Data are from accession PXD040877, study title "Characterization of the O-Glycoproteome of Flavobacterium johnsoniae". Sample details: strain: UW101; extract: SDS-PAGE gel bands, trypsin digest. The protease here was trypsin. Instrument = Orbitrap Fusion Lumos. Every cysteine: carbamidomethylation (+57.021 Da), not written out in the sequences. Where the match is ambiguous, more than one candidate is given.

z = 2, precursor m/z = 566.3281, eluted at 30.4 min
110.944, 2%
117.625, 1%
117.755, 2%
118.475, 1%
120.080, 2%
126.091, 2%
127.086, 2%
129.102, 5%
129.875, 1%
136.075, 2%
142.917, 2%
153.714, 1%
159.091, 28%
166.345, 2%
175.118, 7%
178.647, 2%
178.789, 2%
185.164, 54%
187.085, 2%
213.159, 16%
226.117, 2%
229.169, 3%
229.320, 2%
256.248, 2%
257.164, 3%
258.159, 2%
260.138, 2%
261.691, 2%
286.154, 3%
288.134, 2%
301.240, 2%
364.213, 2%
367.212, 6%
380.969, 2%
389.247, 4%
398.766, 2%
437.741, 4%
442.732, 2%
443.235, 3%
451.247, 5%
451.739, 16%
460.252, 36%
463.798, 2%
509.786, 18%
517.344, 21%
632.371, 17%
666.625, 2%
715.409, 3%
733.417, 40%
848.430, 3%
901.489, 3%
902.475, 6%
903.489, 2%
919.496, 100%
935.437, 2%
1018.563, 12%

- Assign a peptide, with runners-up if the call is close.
  IVWTDKLTR 0.99

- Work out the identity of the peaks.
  {"W immonium": 159.091, "y1": 175.118, "a2": 185.164, "b2": 213.159, "int. VW-CO": 258.159, "int. WT-CO": 260.138, "int. VW": 286.154, "int. WT": 288.134, "y6²⁺": 367.212, "y3": 389.247, "y7-H2O²⁺": 451.247, "y7-NH3²⁺": 451.739, "y7²⁺": 460.252, "y8²⁺": 509.786, "y4": 517.344, "y5": 632.371, "y6-H2O": 715.409, "y6": 733.417, "y7-H2O": 901.489, "y7-NH3": 902.475, "y7": 919.496, "y8": 1018.563}

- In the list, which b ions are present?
  b2.